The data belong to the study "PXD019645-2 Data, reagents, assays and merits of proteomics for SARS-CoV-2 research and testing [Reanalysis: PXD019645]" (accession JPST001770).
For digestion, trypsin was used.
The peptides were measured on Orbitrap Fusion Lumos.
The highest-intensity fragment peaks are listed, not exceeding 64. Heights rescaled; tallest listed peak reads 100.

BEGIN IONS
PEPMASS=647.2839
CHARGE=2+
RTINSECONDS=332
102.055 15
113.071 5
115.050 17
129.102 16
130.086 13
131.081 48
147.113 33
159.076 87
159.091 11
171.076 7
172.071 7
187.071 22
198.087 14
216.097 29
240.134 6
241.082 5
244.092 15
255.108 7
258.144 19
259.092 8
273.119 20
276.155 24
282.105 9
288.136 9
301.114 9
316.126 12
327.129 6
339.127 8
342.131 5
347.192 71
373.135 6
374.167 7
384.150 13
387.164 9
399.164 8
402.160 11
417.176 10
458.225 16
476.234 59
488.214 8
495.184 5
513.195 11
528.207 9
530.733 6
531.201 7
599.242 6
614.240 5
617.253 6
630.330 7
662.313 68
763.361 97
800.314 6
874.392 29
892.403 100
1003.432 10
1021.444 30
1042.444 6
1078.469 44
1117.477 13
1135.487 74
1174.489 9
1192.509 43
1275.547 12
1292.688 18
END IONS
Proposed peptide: TGGGEETWEAEK, 99%
Modified residues: none
Chemical formula: C54H80N14O23
Backbone bonds with an ion: 11 of 11
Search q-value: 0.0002
Observed mass: 1292.553 Da
Assignments:
imm. E 102.055
internal GG 115.050
y1-H2O 129.102
y1-NH3 130.086
a2 131.081
y1 147.113
b2 159.076
imm. W 159.091
internal GGG 172.071
internal GE 187.071
b3-H2O 198.087
b3 216.097
internal EE-H2O 241.082
internal GGE 244.092
b4-H2O 255.108
y2-H2O 258.144
internal EE 259.092
b4 273.119
y2 276.155
internal TW 288.136
internal GGGE 301.114
internal WE 316.126
y3 347.192
internal GGEE 373.135
a5 374.167
b5-H2O 384.150
internal WEA 387.164
internal ETW-H2O 399.164
b5 402.160
internal ETW 417.176
y4-H2O 458.225
y4 476.234
internal TWEA 488.214
b6-H2O 513.195
y9-H2O++ 530.733
b6 531.201
b7-H2O 614.240
y5 662.313
y6 763.361
b8-H2O 800.314
y7-H2O 874.392
y7 892.403
y8-H2O 1003.432
y8 1021.444
y9 1078.469
y10-H2O 1117.477
y10 1135.487
y11-H2O 1174.489
y11 1192.509